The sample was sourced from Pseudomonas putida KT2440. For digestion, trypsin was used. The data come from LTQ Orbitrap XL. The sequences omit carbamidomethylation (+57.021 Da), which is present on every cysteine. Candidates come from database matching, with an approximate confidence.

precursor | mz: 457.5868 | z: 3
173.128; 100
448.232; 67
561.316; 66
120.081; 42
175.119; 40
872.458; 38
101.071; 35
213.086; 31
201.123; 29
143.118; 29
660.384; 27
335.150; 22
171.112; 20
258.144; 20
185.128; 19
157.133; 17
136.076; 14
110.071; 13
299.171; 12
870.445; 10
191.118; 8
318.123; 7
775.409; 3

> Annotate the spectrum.
175.119 y1 +R, 335.150 y2 +C, 448.232 y3 +I, 561.316 y4 +L, 660.384 y5 +V, 775.409 y6 +D, 872.458 y7 +P, 201.123 b2 +SI, 258.144 b3 +G, 318.123 y2-NH3, 173.128 a2, 143.118 int(IG-CO), 171.112 int(IG), 213.086 int(PD), 299.171 int(GLQ), 101.071 imm Q

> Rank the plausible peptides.
SIGLQPDVLICR
Assignment confidence: 99%
Could also be: none in contention

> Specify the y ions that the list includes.
y1, y2, y3, y4, y5, y6 and y7.